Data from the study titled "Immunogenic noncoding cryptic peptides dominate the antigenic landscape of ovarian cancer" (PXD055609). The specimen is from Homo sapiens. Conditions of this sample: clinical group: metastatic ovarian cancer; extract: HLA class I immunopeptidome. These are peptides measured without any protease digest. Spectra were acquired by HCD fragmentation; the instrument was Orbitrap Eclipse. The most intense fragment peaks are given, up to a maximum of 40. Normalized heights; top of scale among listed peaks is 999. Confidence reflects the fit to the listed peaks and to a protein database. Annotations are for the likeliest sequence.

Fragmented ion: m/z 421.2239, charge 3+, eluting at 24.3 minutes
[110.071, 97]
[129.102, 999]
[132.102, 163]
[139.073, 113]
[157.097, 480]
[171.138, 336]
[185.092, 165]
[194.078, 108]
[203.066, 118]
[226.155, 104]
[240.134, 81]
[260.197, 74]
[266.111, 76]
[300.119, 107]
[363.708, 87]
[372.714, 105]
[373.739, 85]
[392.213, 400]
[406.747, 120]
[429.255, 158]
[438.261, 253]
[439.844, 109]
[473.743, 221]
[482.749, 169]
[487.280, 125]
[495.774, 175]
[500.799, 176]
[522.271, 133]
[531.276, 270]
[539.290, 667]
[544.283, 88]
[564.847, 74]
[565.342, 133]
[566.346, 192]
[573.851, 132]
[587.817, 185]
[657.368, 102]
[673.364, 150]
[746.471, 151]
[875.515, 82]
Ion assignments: 132.102 y1; 260.197 y2; 746.471 y6; 373.739 y6++; 875.515 y7; 438.261 y7++; 495.774 y8++; 539.290 y9++; 587.817 y10++; 392.213 y10+++; 185.092 b2; 429.255 y7-H2O++; 157.097 a2; 300.119 int PSD; 487.280 int KARM
Best match: SPSDEKARMKL (prob. 99%)
Error: +0.2 ppm
Explained intensity: 43%
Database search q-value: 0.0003
Protein match: Prostacyclin synthase (PTGIS, Q16647)
Residues: 116-126
Species: Homo sapiens
Observed mass: 1260.650 Da